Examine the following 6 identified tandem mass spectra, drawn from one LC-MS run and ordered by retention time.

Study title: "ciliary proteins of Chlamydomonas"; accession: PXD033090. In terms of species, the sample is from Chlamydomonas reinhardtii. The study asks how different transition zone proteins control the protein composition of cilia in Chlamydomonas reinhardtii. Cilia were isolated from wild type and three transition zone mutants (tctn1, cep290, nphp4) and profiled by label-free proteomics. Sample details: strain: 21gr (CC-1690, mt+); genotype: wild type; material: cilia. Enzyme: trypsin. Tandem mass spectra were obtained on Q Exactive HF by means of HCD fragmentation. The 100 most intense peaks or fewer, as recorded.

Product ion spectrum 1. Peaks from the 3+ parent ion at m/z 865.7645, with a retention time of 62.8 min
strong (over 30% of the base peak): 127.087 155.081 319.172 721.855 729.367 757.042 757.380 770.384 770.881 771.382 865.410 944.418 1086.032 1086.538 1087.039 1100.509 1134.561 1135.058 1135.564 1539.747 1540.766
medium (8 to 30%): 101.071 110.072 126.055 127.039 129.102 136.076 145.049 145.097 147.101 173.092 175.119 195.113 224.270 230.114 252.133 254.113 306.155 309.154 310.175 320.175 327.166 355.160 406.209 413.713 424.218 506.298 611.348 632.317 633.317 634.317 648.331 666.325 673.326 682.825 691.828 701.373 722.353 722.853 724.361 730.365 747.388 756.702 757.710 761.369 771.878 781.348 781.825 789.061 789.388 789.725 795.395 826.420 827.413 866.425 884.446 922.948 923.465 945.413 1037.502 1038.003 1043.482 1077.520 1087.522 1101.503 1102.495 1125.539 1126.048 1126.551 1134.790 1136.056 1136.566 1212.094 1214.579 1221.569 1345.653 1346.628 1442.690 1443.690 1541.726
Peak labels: y1 175.119, y3 319.172, y6 634.317, y7 747.388, y8 884.446, y10 1134.561, y13 1345.653, y13^2+ 673.326, y14 1442.690, y14^2+ 721.855, y15 1539.747, y15^2+ 770.384, y18^2+ 922.948, y21^2+ 1037.502, y22^2+ 1086.032, y24^3+ 789.061, b2 173.092, b3 230.114, b4 327.166, b5 424.218, y15-H2O^2+ 761.369, y22-NH3^2+ 1077.520, y23-H2O^2+ 1125.539, b2-H2O 155.081, b4-H2O 309.154, b5-H2O 406.209, a2 145.097, int. PP 195.113, int. GPP 252.133, int. PAH 306.155, immonium H 110.072, immonium Y 136.076, y3 isotope 320.175, y14^2+ isotope 722.353, y14^2+ 2nd isotope 722.853, y15^2+ isotope 770.881, y15^2+ 2nd isotope 771.382, y15^2+ 3rd isotope 771.878, y21^2+ isotope 1038.003, y22^2+ isotope 1086.538, y22^2+ 2nd isotope 1087.039, y23-H2O^2+ isotope 1126.048, y23-H2O^2+ 2nd isotope 1126.551, y10 isotope 1135.564, y10 2nd isotope 1136.566, y14 isotope 1443.690
Possible sequences:
1. TAGPPPGTAPAHPPPGGSYHLVTDGSR as its M+1 isotope (99%)
Source protein: adenylate kinase (CHLRE_06g249900v5, A8HYW3) | Precursor neutral mass: 2594.272 Da (M+1 peak) | Residues the ladder does not order: T1-A2, G7-A9, P10-H12, P15-G17, S18-Y19, V22-D24, G25-S26

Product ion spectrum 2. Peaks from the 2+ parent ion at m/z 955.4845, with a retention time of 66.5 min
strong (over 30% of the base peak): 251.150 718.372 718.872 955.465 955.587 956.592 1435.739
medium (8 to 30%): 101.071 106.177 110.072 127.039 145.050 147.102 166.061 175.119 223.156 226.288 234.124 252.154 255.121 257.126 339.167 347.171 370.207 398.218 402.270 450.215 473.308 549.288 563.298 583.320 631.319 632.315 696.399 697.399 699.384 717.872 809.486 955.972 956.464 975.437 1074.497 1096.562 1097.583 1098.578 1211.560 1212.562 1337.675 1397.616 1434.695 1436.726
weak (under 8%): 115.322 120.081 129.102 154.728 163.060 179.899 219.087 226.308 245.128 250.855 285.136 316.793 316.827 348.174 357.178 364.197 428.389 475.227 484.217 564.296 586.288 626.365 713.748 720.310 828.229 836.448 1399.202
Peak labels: y1 175.119, y7 631.319, y12 1096.562, y15 1337.675, y16^2+ 717.872, b3 347.171, b4 475.227, y2-NH3 245.128, immonium Q 101.071, immonium F 120.081, b3 isotope 348.174, y16^2+ isotope 718.372, y16^2+ 2nd isotope 718.872
Possible sequences:
1. FAQQPPGSPGPLTPGAGSSR as its M+1 isotope (85%)
Source protein: Uncharacterized protein (CHLRE_01g018750v5, A0A2K3E5X0) | Precursor neutral mass: 1908.954 Da (M+1 peak) | Residues the ladder does not order: F1-Q3, P6-S8, P9-T13, P14-S19

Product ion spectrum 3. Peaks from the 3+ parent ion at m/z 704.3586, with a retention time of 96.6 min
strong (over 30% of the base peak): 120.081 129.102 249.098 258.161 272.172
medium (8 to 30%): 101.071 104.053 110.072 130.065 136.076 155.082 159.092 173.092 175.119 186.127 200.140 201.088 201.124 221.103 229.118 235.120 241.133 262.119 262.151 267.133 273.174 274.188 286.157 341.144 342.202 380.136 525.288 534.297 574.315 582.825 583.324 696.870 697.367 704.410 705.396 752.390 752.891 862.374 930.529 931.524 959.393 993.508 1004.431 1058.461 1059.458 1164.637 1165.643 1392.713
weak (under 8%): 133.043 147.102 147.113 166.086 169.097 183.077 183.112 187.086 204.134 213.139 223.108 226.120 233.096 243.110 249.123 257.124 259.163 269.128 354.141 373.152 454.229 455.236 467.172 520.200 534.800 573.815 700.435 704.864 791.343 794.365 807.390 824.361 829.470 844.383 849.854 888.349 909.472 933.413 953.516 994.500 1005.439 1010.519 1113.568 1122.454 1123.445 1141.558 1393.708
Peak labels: y1 175.119, y2 274.188, y6 700.435, y7 829.470, y8 930.529, y9^2+ 534.297, y10 1164.637, y10^2+ 582.825, y12^2+ 696.870, b2 201.088, y9-H2O^2+ 525.288, y10-H2O^2+ 573.815, y10-NH3^2+ 574.315, y13-NH3^2+ 752.390, b2-H2O 183.077, a2 173.092, immonium Q 101.071, immonium M 104.053, immonium H 110.072, immonium F 120.081, y9^2+ isotope 534.800, y10^2+ isotope 583.324, y12^2+ isotope 697.367, y13-NH3^2+ isotope 752.891, y8 isotope 931.524, y10 isotope 1165.643
Possible sequences:
1. EAFNQQPMPHTEVVVEVR as its M+1 isotope (85%)
Source protein: EF-hand domain-containing protein (CHLRE_16g652400v5, A0A2K3CSY2) | Precursor neutral mass: 2110.054 Da (M+1 peak) | Residues the ladder does not order: E1-A2, F3-Q6, P7-M8, V13-E16

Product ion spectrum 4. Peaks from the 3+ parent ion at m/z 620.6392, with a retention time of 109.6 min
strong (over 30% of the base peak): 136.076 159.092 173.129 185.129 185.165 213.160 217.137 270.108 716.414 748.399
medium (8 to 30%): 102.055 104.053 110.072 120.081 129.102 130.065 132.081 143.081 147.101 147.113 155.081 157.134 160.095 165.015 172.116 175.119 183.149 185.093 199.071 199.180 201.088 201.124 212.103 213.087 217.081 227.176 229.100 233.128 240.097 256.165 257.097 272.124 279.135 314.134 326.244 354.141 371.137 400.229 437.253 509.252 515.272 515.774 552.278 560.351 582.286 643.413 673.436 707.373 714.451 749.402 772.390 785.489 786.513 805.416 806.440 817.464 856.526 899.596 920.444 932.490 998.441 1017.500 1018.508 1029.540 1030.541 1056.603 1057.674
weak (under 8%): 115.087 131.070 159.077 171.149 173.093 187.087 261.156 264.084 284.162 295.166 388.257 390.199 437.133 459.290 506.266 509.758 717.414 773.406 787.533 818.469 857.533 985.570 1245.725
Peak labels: y1 175.119, y3 437.253, y4 552.278, y6 748.399, y8 920.444, y9 1017.500, y9^2+ 509.252, b6 582.286, b2-H2O 240.097, b4-H2O 354.141, a1 102.055, immonium Y 136.076, y9^2+ isotope 509.758, y6 isotope 749.402, y9 isotope 1018.508
Possible sequences:
1. EQGGPLPYPGDPVDVYR as its M+1 isotope (90%)
Source protein: RIB72 protein (CHLRE_02g091700v5, Q8LKK4) | Precursor neutral mass: 1858.896 Da (M+1 peak) | Residues the ladder does not order: E1-L6, P7-Y8, G10-D11, P12-V13, V15-Y16

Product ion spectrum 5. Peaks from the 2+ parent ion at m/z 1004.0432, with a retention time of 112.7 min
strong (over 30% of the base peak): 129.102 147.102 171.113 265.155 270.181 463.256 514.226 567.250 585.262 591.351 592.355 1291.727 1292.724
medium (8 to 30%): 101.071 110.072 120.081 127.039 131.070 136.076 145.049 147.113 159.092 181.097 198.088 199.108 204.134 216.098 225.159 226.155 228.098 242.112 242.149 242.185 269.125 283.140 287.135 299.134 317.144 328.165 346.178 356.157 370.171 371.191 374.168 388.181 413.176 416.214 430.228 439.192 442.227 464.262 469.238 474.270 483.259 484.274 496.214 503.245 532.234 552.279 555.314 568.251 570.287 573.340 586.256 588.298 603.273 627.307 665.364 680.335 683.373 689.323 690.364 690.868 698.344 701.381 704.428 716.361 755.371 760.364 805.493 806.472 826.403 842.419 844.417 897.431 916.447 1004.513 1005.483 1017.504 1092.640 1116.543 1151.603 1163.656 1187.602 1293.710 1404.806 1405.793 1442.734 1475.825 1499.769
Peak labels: y2 265.155, y4 463.256, y5 591.351, y6 704.428, y10 1092.640, y11 1163.656, y13 1291.727, y14 1404.806, b3 216.098, b4 287.135, b5 374.168, b7 532.234, b8 603.273, b9 716.361, b11 844.417, y5-H2O 573.340, b3-H2O 198.088, b4-H2O 269.125, b5-H2O 356.157, b6-H2O 413.176, b7-H2O 514.226, b8-H2O 585.262, b9-H2O 698.344, b10-H2O 755.371, b11-H2O 826.403, a2 101.071, int. IG 171.113, int. PT-H2O 181.097, int. PT 199.108, int. KP 226.155, int. AIG 242.149, int. IK 242.185, int. ASGT 317.144, int. PTF-H2O 328.165, int. PTF 346.178, int. KPTF 474.270, immonium F 120.081, y4 isotope 464.262, y5 isotope 592.355, y13 isotope 1292.724
Possible sequences:
1. AGSASGTAIGAASTVTIKPTFV (99%)
Precursor error: +1.7 ppm | Precursor neutral mass: 2006.072 Da | Residues the ladder does not order: A1-S3, G6-T7, G10-A11, S13-T16, P19-T20, F21-V22

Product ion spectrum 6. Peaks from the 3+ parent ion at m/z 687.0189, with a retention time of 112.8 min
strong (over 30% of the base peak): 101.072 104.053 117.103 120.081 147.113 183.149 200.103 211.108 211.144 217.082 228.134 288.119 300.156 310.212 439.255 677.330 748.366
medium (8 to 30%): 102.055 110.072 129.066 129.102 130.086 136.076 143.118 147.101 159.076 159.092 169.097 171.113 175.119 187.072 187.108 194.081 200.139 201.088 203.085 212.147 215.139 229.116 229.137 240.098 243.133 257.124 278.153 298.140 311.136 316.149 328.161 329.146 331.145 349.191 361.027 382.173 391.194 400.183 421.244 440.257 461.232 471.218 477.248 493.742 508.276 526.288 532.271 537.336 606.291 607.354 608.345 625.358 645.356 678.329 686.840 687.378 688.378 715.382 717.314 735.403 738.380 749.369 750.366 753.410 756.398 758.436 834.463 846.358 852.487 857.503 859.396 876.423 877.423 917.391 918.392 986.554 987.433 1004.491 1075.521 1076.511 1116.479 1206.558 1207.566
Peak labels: y1 147.113, y2 278.153, y3 349.191, y4 477.248, y5 606.291, y6 677.330, y7 748.366, y8 876.423, y9 1004.491, y10 1075.521, y11 1206.558, b2 228.134, b5 537.336, b7 753.410, b8 852.487, y1-H2O 129.102, y1-NH3 130.086, y8-NH3 859.396, y9-H2O^2+ 493.742, b2-NH3 211.108, b4-NH3 421.244, b7-H2O 735.403, b8-H2O 834.463, a2 200.139, int. VES-H2O 298.140, int. PLV 310.212, int. AEQ-H2O 311.136, int. VES 316.149, int. AQQ 328.161, int. AEQ 329.146, int. MAQ 331.145, int. QAAE 400.183, int. PLVE 439.255, int. PLVES 526.288, int. PLVESV 625.358, immonium Q 101.072, immonium E 102.055, immonium M 104.053, b2 isotope 229.137, int. PLVE isotope 440.257, y6 isotope 678.329, y7 isotope 749.369, y7 2nd isotope 750.366, y8 isotope 877.423, y11 isotope 1207.566
Possible sequences:
1. VQPLVESVMAQQAAEQAMK as its M+1 isotope (99%)
Precursor neutral mass: 2058.035 Da (M+1 peak) | Residues the ladder does not order: V1-Q2, P3-V5, E6-S7